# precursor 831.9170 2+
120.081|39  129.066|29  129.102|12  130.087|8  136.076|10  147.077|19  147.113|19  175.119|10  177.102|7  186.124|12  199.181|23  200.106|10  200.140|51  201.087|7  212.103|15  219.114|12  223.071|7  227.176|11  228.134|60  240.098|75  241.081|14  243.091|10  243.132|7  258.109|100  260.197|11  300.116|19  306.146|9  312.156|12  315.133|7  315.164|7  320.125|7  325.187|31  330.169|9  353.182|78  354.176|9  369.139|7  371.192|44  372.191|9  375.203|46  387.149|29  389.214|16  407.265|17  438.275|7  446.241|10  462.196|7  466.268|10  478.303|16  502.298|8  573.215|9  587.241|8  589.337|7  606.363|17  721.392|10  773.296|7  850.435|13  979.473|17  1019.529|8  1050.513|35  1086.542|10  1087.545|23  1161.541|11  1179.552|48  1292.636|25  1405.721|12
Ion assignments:
* 147.113 = y1 +K
* 260.197 = y2 +L
* 407.265 = y3 +F
* 478.303 = y4 +A
* 606.363 = y5 +Q
* 721.392 = y6 +D
* 850.435 = y7 +E
* 979.473 = y8 +E
* 1050.513 = y9 +A
* 1179.552 = y10 +E
* 1292.636 = y11 +I
* 1405.721 = y12 +L
* 258.109 = b2 +EQ
* 371.192 = b3 +L
* 129.102 = y1-H2O
* 130.087 = y1-NH3
* 589.337 = y5-NH3
* 1161.541 = y10-H2O
* 240.098 = b2-H2O
* 241.081 = b2-NH3
* 353.182 = b3-H2O
* 466.268 = b4-H2O
* 199.181 = internal LI-CO
* 201.087 = internal EA
* 219.114 = internal AF
* 227.176 = internal LI
* 243.132 = internal IE
* 315.133 = internal DQA
* 462.196 = internal DQAF
* 120.081 = imm F
Putative peptide: EQLIEAEEDQAFLK, 99%
Modified residues: none
Elemental formula: C73H115N17O27
Calculated mass: 1661.8148 Da
Precursor mass error: +2.8 ppm
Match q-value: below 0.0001
Precursor neutral mass: 1661.819 Da

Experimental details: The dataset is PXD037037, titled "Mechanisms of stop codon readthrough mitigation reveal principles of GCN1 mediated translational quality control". Organisms in this study: Caenorhabditis elegans and Homo sapiens. The digestion used trypsin. Instrument = Q Exactive HF; fragmentation = HCD.